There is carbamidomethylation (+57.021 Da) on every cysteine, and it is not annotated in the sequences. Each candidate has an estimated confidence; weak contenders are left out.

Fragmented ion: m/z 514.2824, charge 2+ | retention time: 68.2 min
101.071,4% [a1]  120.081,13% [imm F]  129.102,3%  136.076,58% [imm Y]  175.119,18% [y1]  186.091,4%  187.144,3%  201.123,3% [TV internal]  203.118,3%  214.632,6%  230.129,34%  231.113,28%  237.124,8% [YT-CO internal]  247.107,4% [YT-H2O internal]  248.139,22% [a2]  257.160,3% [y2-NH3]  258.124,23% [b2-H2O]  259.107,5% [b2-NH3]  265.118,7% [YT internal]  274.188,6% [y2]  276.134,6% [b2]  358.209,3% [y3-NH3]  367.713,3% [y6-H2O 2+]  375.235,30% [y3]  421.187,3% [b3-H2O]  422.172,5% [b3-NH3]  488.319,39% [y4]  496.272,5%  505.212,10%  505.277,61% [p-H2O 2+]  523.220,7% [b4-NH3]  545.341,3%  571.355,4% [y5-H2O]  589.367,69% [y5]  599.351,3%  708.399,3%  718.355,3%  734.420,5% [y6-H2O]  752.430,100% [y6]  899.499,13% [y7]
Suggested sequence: QFYTLTVR
How sure: 99%
Error: +0.4 ppm; Explained intensity: 83%; Cleavages seen: 7 of 7; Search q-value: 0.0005; Taxon: Stylophora pistillata; Stretches of unproven order: none

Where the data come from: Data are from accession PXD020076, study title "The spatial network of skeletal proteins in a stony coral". Material from Stylophora pistillata was analysed. For digestion, trypsin was used. Instrument for these spectra: Q Exactive HF.